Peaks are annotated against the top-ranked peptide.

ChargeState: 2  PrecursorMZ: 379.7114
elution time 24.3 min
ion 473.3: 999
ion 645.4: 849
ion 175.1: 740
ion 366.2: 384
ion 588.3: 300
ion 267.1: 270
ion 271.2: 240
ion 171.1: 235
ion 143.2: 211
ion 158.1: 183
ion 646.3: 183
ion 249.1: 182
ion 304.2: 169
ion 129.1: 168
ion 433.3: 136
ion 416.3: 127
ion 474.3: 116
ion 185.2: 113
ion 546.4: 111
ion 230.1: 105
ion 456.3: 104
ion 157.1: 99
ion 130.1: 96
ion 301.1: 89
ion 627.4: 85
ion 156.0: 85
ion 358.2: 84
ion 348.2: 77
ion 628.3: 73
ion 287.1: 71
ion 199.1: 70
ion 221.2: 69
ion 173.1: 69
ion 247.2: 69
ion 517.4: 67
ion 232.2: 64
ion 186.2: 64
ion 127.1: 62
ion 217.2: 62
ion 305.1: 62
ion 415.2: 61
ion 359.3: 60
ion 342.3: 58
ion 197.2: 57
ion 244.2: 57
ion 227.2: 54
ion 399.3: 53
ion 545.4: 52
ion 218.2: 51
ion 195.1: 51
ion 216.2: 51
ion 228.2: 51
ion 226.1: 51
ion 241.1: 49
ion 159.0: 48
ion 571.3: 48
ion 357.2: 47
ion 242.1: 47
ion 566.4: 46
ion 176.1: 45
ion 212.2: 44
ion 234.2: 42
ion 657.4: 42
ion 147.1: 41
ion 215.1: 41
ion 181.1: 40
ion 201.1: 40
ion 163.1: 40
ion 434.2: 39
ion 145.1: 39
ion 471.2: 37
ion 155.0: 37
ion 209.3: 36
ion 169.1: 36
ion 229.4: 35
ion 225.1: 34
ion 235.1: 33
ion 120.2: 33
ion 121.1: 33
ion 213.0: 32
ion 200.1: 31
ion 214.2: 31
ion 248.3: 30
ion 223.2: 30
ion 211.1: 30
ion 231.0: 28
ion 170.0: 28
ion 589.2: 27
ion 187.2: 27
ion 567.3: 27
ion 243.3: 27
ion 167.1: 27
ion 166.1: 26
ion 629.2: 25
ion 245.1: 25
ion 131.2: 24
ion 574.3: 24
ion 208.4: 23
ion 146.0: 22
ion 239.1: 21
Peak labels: y1 +R (175.1); y4 +GAL (416.3); y5 +G (473.3); y6 +D (588.3); y7 +G (645.4); b2 +LG (171.1); b6 (471.2); y1-H2O (157.1); y1-NH3 (158.1); y2-NH3 (271.2); y4-NH3 (399.3); y7-H2O (627.4); a2 (143.2); y5 M+1 (474.3); y6 M+1 (589.2); y7 M+1 (646.3)
Ranked matches: {"LGDGGALR": "99%"}
Modified residues: none | Chemical formula: C31H55N11O11 | Precursor error: -0.0 ppm | Backbone bonds with an ion: 6 of 7 | Measured neutral mass: 757.408 Da | Order not shown by the fragments: G5-A6

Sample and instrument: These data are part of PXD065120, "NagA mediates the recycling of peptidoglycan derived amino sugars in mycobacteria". Sample organism: Mycolicibacterium smegmatis. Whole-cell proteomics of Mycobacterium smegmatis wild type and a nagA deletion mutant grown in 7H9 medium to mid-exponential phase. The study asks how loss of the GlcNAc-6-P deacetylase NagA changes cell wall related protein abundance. Conditions of this sample: material: whole cells; medium: Middlebrook 7H9; time: mid-exponential phase (OD600 0.8); genotype: wild type. Cleaved with trypsin. Acquisition instrument: Orbitrap Fusion. MS2 resolution: low (0.5 m/z tolerance).